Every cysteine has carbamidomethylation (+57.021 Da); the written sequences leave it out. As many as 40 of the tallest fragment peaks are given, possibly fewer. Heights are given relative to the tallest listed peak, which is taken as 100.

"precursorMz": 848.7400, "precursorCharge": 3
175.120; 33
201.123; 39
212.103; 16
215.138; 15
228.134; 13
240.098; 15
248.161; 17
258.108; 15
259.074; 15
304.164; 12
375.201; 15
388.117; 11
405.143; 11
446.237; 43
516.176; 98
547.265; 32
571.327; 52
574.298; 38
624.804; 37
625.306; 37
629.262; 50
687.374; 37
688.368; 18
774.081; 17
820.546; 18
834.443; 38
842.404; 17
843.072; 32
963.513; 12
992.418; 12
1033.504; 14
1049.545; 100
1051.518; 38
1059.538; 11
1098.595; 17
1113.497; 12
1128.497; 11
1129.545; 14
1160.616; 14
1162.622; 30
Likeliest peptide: QASTMAFKQMEQ(deam)ISQFLQAAER
Probability correct: 0.35
Other possibilities: QASTMAFKQ(deam)MEQISQFLQAAER 0.35; Q(deam)ASTMAFKQMEQISQFLQAAER 0.10; QASTMAFKQMEQISQFLQAAER via the M+1 peak 0.10
Ions assigned under the best match:
175.120; 33 (y1)
201.123; 39 (none)
212.103; 16 (none)
215.138; 15 (none)
228.134; 13 (none)
240.098; 15 (none)
248.161; 17 (none)
258.108; 15 (none)
259.074; 15 (none)
304.164; 12 (y2)
375.201; 15 (y3)
388.117; 11 (none)
405.143; 11 (none)
446.237; 43 (y4)
516.176; 98 (none)
547.265; 32 (none)
571.327; 52 (none)
574.298; 38 (y5)
624.804; 37 (none)
625.306; 37 (none)
629.262; 50 (none)
687.374; 37 (y6)
688.368; 18 (none)
774.081; 17 (none)
820.546; 18 (none)
834.443; 38 (y7)
842.404; 17 (none)
843.072; 32 (prec-17^3+)
963.513; 12 (none)
992.418; 12 (none)
1033.504; 14 (none)
1049.545; 100 (y9)
1051.518; 38 (none)
1059.538; 11 (none)
1098.595; 17 (none)
1113.497; 12 (none)
1128.497; 11 (none)
1129.545; 14 (y19^2+)
1160.616; 14 (none)
1162.622; 30 (y10)

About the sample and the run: The specimen is from Homo sapiens. The data were collected using HCD fragmentation.